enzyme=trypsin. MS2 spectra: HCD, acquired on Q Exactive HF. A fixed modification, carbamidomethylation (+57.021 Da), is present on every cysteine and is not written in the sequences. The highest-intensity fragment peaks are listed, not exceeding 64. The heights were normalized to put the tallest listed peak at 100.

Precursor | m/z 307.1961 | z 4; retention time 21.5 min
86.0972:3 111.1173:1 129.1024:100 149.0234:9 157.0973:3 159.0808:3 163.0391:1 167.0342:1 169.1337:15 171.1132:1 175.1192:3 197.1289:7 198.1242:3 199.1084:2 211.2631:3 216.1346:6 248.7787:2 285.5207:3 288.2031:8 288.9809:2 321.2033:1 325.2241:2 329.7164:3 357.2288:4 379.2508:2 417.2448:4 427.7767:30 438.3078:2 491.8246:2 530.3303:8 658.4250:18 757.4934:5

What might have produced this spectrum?
GVSKPVKLEIR [high]

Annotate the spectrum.
imm(L/I): 86.10
a2: 129.10
b2: 157.10
internal PV-CO: 169.13
y1: 175.12
internal PV: 197.13
a3: 216.13
y7^3: 285.52
y2: 288.20
y5-NH3^2: 321.20
internal KPV: 325.22
y5^2: 329.72
y9^3: 357.23
y6^2: 379.25
y3: 417.24
y7^2: 427.78
internal PVKL: 438.31
y8^2: 491.82
y4: 530.33
y5: 658.43
y6: 757.49

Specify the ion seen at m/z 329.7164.
The peak at m/z 329.7164 is y5^2: the last 5 residues (KLEIR), charge 2+.

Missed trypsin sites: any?
Missed cleavage count: 1; located after K7.

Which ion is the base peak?
At m/z 129.1024: a2, corresponding to the first 2 residues (GV), charge 1+, minus CO.

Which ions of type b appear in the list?
b2.